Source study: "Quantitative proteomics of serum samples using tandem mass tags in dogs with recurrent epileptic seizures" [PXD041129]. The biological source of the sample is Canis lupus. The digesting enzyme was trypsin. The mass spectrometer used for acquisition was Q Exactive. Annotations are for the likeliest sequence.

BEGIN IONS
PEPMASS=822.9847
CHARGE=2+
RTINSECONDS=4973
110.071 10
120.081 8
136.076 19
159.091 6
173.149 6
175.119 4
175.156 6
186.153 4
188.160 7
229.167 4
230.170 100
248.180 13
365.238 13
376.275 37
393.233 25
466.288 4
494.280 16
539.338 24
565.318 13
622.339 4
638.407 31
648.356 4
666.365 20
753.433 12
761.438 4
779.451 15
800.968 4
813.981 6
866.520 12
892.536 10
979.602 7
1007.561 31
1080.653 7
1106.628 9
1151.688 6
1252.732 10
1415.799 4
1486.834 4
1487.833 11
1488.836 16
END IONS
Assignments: 376.28 y1 +K[TMT6plex] | 539.34 y2 +Y | 638.41 y3 +V | 753.43 y4 +D | 866.52 y5 +L | 979.60 y6 +L | 1080.65 y7 +T | 1151.69 y8 +A | 1252.73 y9 +T | 393.23 b1 +[TMT6plex]-Y | 494.28 b2 +T | 565.32 b3 +A | 666.37 b4 +T | 779.45 b5 +L | 892.54 b6 +L | 1007.56 b7 +D | 1106.63 b8 +V | 648.36 b4-18 | 761.44 b5-18 | 365.24 a1 | 466.29 a2 | 813.98 parent-18^2 | 136.08 imm. Y | 230.17 intact tag
Possible identities:
1. [TMT6plex]-YTATLLDVYK[TMT6plex] (99%)
Formula: C72[13C]8H127N13[15N]2O21
Precursor error: +0.5 ppm
Matched intensity: 79%
Order not fixed by the main ion series: none